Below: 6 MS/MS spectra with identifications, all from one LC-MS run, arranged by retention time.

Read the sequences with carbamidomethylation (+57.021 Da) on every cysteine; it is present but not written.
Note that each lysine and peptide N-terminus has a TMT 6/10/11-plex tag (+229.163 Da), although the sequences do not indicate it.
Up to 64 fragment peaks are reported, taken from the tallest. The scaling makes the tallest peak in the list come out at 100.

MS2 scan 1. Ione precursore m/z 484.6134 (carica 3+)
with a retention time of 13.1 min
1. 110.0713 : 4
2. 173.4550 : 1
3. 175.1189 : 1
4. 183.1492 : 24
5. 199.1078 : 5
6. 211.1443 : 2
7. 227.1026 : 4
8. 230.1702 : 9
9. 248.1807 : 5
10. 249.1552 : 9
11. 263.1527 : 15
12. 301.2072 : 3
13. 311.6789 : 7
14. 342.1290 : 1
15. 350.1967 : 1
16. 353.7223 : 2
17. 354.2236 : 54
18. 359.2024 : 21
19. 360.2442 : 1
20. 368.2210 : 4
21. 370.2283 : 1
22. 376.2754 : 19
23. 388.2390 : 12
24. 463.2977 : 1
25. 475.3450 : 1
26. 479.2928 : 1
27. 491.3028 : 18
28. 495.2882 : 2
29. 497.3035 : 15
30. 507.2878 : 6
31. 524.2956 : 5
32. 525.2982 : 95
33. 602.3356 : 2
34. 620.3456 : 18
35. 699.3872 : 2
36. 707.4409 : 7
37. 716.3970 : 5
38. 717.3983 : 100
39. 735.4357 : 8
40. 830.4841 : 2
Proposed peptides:
1) ASHPIPEDK (confident, 99%)
Calculated mass: 1450.8186 Da
Error: -0.1 ppm
Species: Homo sapiens
Residues whose order the peaks leave open: none
Fragment ions:
m/z 717.3983: y4
m/z 525.2982: b3
m/z 183.1492: internal-PI-CO
m/z 359.2024: y4^2
m/z 376.2754: y1
m/z 620.3456: y3
m/z 491.3028: y2
m/z 263.1527: b3^2
m/z 497.3035: a3
m/z 388.2390: b2
m/z 230.1702: cleaved tag
m/z 735.4357: b5
m/z 707.4409: a5
m/z 311.6789: b4^2
m/z 507.2878: b3-H2O
m/z 199.1078: internal-PE-CO
m/z 227.1026: internal-PE
m/z 110.0713: Imm-H
m/z 368.2210: b5^2
m/z 301.2072: b1
m/z 602.3356: y3-H2O
m/z 211.1443: internal-PI
m/z 699.3872: y4-H2O
m/z 830.4841: y5
m/z 350.1967: y4-H2O^2
m/z 370.2283: b2-H2O
m/z 342.1290: internal-PED
m/z 360.2442: a2

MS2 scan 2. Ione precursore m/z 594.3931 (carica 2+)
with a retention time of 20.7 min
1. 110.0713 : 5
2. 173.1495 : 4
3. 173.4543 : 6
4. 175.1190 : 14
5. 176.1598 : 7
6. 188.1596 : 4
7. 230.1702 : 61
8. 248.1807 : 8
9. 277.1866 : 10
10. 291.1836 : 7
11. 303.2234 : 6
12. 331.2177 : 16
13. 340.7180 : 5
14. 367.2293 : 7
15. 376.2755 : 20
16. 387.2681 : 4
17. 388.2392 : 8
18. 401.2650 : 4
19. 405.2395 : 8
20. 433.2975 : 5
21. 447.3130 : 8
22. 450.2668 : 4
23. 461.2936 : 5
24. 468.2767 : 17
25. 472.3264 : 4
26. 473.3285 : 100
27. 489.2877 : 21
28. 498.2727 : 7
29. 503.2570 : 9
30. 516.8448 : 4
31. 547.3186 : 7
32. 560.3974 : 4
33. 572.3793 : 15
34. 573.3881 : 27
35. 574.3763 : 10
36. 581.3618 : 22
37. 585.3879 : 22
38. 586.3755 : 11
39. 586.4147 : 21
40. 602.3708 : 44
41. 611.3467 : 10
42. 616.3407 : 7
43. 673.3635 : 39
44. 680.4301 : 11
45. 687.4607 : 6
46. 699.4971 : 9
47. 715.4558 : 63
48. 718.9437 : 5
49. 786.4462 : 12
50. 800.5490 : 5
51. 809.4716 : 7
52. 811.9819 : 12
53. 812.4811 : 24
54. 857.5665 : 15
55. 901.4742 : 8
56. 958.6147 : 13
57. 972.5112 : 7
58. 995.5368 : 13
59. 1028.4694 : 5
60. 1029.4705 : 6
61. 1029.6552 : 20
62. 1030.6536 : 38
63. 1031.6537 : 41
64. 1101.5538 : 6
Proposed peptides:
1) TGTILPK (confident, 99%)
Calculated mass: 1186.7691 Da
Error: +2.1 ppm
Species: Homo sapiens
Residues whose order the peaks leave open: none
Fragment ions:
m/z 473.3285: y2
m/z 715.4558: b5
m/z 230.1702: cleaved tag
m/z 602.3708: b4
m/z 585.3879: prec-H2O^2
m/z 586.4147: y3
m/z 489.2877: b3
m/z 376.2755: y1
m/z 331.2177: b1
m/z 857.5665: y6
m/z 574.3763: a4
m/z 699.4971: y4
m/z 388.2392: b2
m/z 303.2234: a1
m/z 687.4607: a5
m/z 461.2936: a3
m/z 800.5490: y5

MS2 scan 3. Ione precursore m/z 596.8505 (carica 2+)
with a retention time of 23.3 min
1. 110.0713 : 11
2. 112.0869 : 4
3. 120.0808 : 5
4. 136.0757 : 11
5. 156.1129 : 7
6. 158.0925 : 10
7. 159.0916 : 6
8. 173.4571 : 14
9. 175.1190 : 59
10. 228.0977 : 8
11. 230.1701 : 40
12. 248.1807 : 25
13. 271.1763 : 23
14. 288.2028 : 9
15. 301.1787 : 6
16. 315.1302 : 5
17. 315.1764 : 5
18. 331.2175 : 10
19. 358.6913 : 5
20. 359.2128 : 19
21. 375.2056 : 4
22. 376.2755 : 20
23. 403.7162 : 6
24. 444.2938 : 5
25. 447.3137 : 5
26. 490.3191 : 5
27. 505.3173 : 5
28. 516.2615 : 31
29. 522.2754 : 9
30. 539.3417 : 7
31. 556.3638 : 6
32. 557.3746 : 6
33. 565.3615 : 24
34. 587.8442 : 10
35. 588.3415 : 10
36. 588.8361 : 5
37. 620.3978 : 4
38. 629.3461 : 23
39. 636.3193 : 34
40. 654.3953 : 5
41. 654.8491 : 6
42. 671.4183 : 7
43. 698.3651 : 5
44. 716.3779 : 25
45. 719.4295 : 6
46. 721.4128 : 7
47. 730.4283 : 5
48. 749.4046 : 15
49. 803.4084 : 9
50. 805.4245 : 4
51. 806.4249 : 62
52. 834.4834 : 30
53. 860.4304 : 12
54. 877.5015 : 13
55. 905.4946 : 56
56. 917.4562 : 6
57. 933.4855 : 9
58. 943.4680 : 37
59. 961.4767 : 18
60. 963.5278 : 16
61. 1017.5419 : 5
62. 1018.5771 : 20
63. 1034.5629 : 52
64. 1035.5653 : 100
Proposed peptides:
1) EYNIGVLR (confident, 99%)
Calculated mass: 1191.6815 Da
Error: +4.2 ppm
Residues whose order the peaks leave open: none
Fragment ions:
m/z 806.4249: b5
m/z 175.1190: y1
m/z 905.4946: b6
m/z 230.1701: cleaved tag
m/z 636.3193: b3
m/z 834.4834: y7
m/z 271.1763: y2-NH3
m/z 1018.5771: b7
m/z 359.2128: b1
m/z 749.4046: b4
m/z 877.5015: a6
m/z 136.0757: Imm-Y
m/z 158.0925: y1-NH3
m/z 331.2175: a1
m/z 588.3415: prec-H2O^2 M+1
m/z 587.8442: prec-H2O^2
m/z 522.2754: b2
m/z 288.2028: y2
m/z 671.4183: y6
m/z 721.4128: a4
m/z 557.3746: y5
m/z 444.2938: y4
m/z 654.3953: y6-NH3
m/z 112.0869: Imm-R-NH3

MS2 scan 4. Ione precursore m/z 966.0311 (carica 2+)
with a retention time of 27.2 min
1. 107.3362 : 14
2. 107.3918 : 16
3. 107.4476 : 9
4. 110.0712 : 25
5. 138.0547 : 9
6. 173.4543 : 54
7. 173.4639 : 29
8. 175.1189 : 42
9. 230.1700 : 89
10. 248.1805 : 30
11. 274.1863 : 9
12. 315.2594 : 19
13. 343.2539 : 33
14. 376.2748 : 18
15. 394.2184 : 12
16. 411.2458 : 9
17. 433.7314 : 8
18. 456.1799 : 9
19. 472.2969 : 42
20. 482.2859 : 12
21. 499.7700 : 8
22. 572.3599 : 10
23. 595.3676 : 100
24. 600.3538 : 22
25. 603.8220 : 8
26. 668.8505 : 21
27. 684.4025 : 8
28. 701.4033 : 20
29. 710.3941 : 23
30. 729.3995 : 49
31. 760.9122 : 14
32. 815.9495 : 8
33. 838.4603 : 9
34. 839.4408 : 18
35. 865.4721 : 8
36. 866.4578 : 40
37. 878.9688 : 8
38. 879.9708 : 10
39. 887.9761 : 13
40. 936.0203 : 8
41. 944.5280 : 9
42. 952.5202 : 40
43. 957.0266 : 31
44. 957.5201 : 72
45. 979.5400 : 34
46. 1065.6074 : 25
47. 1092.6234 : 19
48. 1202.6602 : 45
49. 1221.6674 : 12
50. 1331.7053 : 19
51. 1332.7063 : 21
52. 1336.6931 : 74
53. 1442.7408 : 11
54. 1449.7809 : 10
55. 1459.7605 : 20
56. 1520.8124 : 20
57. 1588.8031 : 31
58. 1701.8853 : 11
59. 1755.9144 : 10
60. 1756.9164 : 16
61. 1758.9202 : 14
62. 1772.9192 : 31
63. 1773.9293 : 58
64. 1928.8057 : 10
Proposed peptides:
1) LEQEHLLEDIAHVR (confident, 99%)
Calculated mass: 1930.0475 Da
Error: +0.1 ppm
Species: Homo sapiens
Residues whose order the peaks leave open: none
Fragment ions:
m/z 595.3676: y5
m/z 230.1700: cleaved tag
m/z 1336.6931: b9
m/z 957.5201: prec-NH3^2
m/z 729.3995: b4
m/z 1202.6602: y10
m/z 472.2969: b2
m/z 175.1189: y1
m/z 866.4578: b5
m/z 952.5202: y8
m/z 979.5400: b6
m/z 343.2539: b1
m/z 1588.8031: y13
m/z 957.0266: prec-H2O^2
m/z 110.0712: Imm-H
m/z 1065.6074: y9
m/z 710.3941: y6
m/z 600.3538: b3
m/z 668.8505: b9^2
m/z 1332.7063: y11 M+1
m/z 701.4033: a4
m/z 1520.8124: b11
m/z 1459.7605: y12
m/z 1331.7053: y11
m/z 315.2594: a1
m/z 1092.6234: b7
m/z 839.4408: y7
m/z 760.9122: b11^2
m/z 482.2859: y4
m/z 394.2184: y3-NH3
m/z 1221.6674: b8
m/z 1442.7408: y12-NH3
m/z 1449.7809: b10
m/z 572.3599: a3
m/z 274.1863: y2
m/z 838.4603: a5
m/z 411.2458: y3
m/z 878.9688: b13^2

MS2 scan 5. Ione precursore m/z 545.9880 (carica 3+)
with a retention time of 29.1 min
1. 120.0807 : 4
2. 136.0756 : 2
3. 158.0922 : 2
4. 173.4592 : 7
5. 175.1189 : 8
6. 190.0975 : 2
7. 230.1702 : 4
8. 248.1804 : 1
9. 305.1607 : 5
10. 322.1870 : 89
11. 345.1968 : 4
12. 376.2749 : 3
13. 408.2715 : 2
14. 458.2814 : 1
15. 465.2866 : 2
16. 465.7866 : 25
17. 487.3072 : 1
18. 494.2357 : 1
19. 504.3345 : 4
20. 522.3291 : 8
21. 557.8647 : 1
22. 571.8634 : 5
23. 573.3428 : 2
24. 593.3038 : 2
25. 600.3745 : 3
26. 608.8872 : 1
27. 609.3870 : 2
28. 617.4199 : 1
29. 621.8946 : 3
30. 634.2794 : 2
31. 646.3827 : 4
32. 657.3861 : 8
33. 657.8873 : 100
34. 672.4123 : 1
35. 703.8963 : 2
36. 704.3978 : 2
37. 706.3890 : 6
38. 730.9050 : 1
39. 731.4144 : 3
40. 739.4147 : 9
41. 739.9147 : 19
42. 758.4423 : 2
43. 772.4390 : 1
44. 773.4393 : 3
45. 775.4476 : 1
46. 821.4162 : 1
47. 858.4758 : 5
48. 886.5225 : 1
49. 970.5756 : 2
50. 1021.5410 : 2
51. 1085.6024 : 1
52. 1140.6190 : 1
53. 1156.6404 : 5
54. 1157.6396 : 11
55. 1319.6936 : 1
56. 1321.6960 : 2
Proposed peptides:
1) DLKDIVGDFR (confident, 99%)
Calculated mass: 1634.9398 Da
Error: +1.5 ppm
Species: Homo sapiens
Residues whose order the peaks leave open: none
Fragment ions:
m/z 657.8873: b8^2
m/z 322.1870: y2
m/z 465.7866: b4^2
m/z 522.3291: b5^2
m/z 175.1189: y1
m/z 706.3890: y6
m/z 571.8634: b6^2
m/z 305.1607: y2-NH3
m/z 345.1968: b1
m/z 120.0807: Imm-F
m/z 230.1702: cleaved tag
m/z 646.3827: y9^2
m/z 600.3745: b7^2
m/z 731.4144: b9^2
m/z 158.0922: y1-NH3
m/z 408.2715: b3^2
m/z 593.3038: y5
m/z 494.2357: y4
m/z 821.4162: y7
m/z 458.2814: b2
Further peaks fit a co-eluting peptide: TELVADYLQK, charge 3, m/z 546.66; its peaks: y1 376.2749, y2 504.3345, b3 573.3428, y3 617.4199, b4 672.4123, b6 858.4758, b7 1021.5410

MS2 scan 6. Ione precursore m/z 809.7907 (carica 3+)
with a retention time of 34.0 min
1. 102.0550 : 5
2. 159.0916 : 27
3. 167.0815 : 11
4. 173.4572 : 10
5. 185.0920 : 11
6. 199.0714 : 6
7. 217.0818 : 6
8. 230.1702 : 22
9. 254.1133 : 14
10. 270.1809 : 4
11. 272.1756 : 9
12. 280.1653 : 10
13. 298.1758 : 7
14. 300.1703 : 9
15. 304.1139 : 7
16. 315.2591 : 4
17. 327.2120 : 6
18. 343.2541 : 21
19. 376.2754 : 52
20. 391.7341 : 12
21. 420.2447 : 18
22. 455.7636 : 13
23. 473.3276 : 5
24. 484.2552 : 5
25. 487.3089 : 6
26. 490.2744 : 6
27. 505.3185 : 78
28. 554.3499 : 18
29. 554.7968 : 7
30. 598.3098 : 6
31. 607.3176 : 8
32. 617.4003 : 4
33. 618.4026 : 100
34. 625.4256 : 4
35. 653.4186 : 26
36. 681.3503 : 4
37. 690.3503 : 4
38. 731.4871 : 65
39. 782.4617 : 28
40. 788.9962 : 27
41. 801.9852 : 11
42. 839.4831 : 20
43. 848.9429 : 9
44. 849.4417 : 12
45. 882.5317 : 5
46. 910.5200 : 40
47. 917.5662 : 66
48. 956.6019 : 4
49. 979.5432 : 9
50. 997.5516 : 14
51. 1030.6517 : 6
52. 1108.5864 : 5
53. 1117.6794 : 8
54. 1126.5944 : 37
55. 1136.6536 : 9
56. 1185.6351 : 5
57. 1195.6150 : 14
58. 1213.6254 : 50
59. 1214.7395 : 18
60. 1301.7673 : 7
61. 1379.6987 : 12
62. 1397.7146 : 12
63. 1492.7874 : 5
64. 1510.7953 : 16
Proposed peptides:
1) LPNVEGASESPSIWLLEK (confident, 99%)
Calculated mass: 2426.3463 Da
Error: +1.6 ppm
Species: Homo sapiens
Residues whose order the peaks leave open: P2-N3
Fragment ions:
m/z 618.4026: y3
m/z 505.3185: y2
m/z 917.5662: y5
m/z 731.4871: y4
m/z 376.2754: y1
m/z 1213.6254: b10
m/z 910.5200: b7
m/z 1126.5944: b9
m/z 782.4617: b5
m/z 159.0916: Imm-W
m/z 653.4186: b4
m/z 230.1702: cleaved tag
m/z 343.2541: b1
m/z 839.4831: b6
m/z 554.3499: b3
m/z 1214.7395: y8
m/z 1510.7953: b13
m/z 997.5516: b8
m/z 1195.6150: b10-H2O
m/z 1397.7146: b12
m/z 1379.6987: b12-H2O
m/z 167.0815: internal-SP-H2O
m/z 185.0920: internal-SP
m/z 280.1653: internal-PSI-H2O
m/z 272.1756: internal-IW-CO
m/z 300.1703: internal-IW
m/z 979.5432: b8-H2O
m/z 1117.6794: y7
m/z 298.1758: internal-PSI
m/z 304.1139: internal-SES
m/z 1301.7673: y9
m/z 199.0714: internal-SE-H2O
m/z 217.0818: internal-SE
m/z 487.3089: y2-H2O
m/z 1030.6517: y6
m/z 1108.5864: b9-H2O
m/z 102.0550: Imm-E
m/z 1492.7874: b13-H2O
m/z 1185.6351: a10
m/z 484.2552: internal-PSIW
m/z 625.4256: a4
m/z 315.2591: a1

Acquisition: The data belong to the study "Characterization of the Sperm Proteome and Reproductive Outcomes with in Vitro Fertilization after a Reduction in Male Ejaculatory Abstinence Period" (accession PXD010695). Sample source (organism): Homo sapiens. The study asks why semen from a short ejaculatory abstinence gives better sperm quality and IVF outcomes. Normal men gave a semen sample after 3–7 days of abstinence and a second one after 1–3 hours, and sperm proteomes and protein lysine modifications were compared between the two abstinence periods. Experimental condition: material: sperm from semen; clinical group: normal. The proteins underwent trypsin digestion. Recorded with HCD fragmentation (instrument: Orbitrap Fusion).